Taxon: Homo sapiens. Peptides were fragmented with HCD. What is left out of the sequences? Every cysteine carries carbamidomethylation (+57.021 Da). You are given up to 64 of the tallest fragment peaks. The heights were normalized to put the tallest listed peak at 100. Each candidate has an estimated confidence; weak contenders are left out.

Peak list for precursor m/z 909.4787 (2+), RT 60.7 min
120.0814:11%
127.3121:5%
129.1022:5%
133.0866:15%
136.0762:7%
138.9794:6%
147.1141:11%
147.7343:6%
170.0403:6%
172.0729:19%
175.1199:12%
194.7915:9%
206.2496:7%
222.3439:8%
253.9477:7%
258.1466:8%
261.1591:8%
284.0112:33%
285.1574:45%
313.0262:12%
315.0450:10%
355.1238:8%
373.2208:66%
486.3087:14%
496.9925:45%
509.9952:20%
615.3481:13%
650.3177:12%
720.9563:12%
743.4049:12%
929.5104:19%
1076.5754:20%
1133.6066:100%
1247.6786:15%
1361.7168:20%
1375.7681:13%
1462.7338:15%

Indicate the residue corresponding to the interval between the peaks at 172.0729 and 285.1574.
A residue mass of 113.0841, that of leucine or isoleucine (L/I), matches the observed gap of 113.0845.

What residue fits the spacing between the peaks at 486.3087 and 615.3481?
Delta = 129.0394; match: glutamate (E) (residue mass 129.0426).

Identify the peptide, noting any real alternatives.
GNLATDLGFSVQELPTR (99%)

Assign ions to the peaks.
120.0814 immonium F | 172.0729 b2 | 175.1199 y1 | 285.1574 b3 | 373.2208 y3 | 486.3087 y4 | 615.3481 y5 | 743.4049 y6 | 929.5104 y8 | 1076.5754 y9 | 1133.6066 y10 | 1361.7168 y12

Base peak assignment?
It is y10 at m/z 1133.6066: the last 10 residues (GFSVQELPTR), charge 1+.

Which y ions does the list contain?
y1, y3, y4, y5, y6, y8, y9, y10 and y12.

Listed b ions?
b2 and b3.